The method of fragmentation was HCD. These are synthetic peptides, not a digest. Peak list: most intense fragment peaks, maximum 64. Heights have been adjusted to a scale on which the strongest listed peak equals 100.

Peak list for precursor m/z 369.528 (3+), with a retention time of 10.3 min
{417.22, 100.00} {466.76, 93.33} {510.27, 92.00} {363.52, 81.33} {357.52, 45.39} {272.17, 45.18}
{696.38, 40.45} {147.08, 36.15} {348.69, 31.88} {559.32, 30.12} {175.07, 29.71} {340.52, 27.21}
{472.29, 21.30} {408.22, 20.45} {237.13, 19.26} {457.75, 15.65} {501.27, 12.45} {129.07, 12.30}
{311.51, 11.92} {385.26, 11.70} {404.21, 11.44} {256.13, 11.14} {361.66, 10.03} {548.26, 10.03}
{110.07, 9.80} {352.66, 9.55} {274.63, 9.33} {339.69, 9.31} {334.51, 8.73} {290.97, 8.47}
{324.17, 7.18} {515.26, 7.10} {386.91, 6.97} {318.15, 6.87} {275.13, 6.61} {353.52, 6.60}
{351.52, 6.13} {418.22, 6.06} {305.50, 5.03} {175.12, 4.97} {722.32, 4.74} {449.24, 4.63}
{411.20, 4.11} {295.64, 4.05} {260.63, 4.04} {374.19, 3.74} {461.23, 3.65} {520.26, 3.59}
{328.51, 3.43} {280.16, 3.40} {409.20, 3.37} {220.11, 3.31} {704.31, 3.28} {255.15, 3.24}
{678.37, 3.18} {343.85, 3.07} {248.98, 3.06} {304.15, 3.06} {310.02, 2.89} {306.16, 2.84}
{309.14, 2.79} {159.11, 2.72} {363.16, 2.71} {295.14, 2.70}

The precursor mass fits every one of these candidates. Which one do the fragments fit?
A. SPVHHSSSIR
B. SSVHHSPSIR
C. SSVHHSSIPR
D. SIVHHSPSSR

SSVHHSSIPR, listed as C. For the b and y ions, the match counts are 2 for A, 14 for B, 18 for C and 2 for D.

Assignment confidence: 99%
Ions assigned: 175.12 is y1, 272.17 is y2, 385.26 is y3, 472.29 is y4, 559.32 is y5, 280.16 is y5(2+), 696.38 is y6, 348.69 is y6(2+), 417.22 is y7(2+), 466.76 is y8(2+), 311.51 is y8(3+), 510.27 is y9(2+), 340.52 is y9(3+), 175.07 is b2, 411.20 is b4, 548.26 is b5, 274.63 is b5(2+), 318.15 is b6(2+), 722.32 is b7, 361.66 is b7(2+), 255.15 is y2-17, 678.37 is y6-18, 339.69 is y6-18(2+), 408.22 is y7-18(2+), 457.75 is y8-18(2+), 501.27 is y9-18(2+), 256.13 is b3-18, 309.14 is b6-18(2+), 704.31 is b7-18, 352.66 is b7-18(2+), 409.20 is b8-18(2+), 147.08 is a2, 520.26 is a5, 363.52 is p-18(3+), 237.13 is internal-VH, 275.13 is internal-HH, 306.16 is internal-SVH-18, 324.17 is internal-SVH, 374.19 is internal-VHH, 461.23 is internal-SVHH, 110.07 is immonium H